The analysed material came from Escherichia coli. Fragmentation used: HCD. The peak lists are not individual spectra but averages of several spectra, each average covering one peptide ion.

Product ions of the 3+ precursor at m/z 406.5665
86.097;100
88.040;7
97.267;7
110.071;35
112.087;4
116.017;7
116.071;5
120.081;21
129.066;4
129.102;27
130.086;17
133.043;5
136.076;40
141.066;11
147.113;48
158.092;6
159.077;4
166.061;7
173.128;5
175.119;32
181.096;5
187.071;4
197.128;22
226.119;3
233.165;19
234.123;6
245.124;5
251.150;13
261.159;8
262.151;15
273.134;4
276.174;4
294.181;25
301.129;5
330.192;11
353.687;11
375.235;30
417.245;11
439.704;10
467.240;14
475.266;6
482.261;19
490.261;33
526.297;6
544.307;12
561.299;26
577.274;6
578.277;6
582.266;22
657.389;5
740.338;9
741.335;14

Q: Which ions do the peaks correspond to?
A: 175.119 y(1) +R; 262.151 y(2) +S; 375.235 y(3) +L; 490.261 y(4) +D; 561.299 y(5) +A; 544.307 b(5); 657.389 b(6) +L; 158.092 y(1)-NH3; 245.124 y(2)-NH3; 226.119 b(2)-NH3; 526.297 b(5)-H2O; 86.097 imm(L/I); 88.040 imm(D); 112.087 imm(R-NH3)

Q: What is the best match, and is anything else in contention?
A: NKLTSLADLSR
Est. probability: 0.99

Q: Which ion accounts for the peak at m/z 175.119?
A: mz=175.119; ion=y(1); description=the last residue (R), charge 1+

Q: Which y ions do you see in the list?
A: y1, y2, y3, y4 and y5.